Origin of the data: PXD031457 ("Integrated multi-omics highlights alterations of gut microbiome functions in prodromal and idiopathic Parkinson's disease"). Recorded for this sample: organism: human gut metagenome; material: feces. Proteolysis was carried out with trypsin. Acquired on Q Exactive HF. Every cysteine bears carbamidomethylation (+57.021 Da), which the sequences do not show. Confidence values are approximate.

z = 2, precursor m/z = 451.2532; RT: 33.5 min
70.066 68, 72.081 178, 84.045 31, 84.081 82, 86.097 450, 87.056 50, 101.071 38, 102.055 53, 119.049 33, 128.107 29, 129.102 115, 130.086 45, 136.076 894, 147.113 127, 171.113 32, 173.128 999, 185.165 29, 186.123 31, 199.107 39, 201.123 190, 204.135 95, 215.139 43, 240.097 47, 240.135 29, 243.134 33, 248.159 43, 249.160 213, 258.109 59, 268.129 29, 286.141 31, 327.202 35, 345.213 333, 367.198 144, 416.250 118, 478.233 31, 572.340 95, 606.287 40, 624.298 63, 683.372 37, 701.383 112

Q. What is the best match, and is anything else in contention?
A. SLEGVAPTK
How sure: 99%
Close rivals: none found

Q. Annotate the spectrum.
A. {"173.13": "a2", "86.10": "L/I immonium", "345.21": "y3", "249.16": "y5-H2O 2+", "201.12": "b2", "72.08": "V immonium", "147.11": "y1", "416.25": "y4", "129.10": "y1-H2O", "701.38": "y7", "572.34": "y6", "84.08": "K-NH3 immonium", "70.07": "P immonium", "102.06": "E immonium", "130.09": "y1-NH3", "215.14": "int LE-CO", "248.16": "y2", "199.11": "int PT", "683.37": "y7-H2O", "327.20": "y3-H2O", "243.13": "int LE", "171.11": "int VA", "286.14": "int EGV", "84.05": "E-H2O immonium", "268.13": "int EGV-H2O"}